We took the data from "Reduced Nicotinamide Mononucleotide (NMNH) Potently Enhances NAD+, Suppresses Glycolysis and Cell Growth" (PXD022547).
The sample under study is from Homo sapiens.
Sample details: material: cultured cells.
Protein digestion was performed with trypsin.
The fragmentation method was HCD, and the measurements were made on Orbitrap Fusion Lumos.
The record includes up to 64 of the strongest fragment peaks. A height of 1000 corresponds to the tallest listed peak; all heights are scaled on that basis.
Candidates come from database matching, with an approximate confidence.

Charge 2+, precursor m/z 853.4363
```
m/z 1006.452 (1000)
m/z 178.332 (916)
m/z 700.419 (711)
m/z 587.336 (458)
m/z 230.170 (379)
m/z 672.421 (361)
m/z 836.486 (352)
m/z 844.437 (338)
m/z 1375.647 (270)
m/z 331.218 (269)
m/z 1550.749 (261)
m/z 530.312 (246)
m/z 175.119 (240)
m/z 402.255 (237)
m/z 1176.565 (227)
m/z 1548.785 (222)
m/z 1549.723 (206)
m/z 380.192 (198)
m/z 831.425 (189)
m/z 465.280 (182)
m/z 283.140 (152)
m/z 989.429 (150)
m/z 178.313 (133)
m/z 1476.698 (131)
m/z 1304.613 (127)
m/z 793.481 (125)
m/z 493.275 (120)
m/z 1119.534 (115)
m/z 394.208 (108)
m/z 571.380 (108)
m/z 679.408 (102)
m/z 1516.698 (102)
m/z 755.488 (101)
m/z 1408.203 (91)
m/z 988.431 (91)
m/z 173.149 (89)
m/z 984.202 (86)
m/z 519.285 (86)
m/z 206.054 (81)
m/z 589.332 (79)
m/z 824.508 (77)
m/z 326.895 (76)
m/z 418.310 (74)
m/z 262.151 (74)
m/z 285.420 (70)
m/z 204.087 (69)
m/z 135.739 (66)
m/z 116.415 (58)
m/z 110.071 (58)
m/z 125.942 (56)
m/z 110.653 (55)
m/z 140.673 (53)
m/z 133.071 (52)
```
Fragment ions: 175.119 = y1 +R, 262.151 = y2 +S, 1006.452 = y10, 1119.534 = y11 +L, 1176.565 = y12 +G, 1304.613 = y13 +Q, 1375.647 = y14 +A, 331.218 = b1 +[TMT6plex]-T, 402.255 = b2 +A, 530.312 = b3 +Q, 587.336 = b4 +G, 700.419 = b5 +L, 988.431 = y10-H2O, 989.429 = y10-NH3, 836.486 = b7-H2O, 672.421 = a5, 844.437 = prec-H2O++, 230.170 = whole tag
ID: [TMT6plex]-TAQGLPGTSNSNSSR
ID confidence: 0.99
Modifications: a TMT 6/10/11-plex tag on the N-terminus | Chemical formula: C65[13C]4H117N22[15N]O27 | Explained intensity: 55% | Cleavages seen: 7 of 14 | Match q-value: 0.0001 | Source protein: Ubiquitin carboxyl-terminal hydrolase 36 (USP36, Q9P275) | Protein positions: 549-563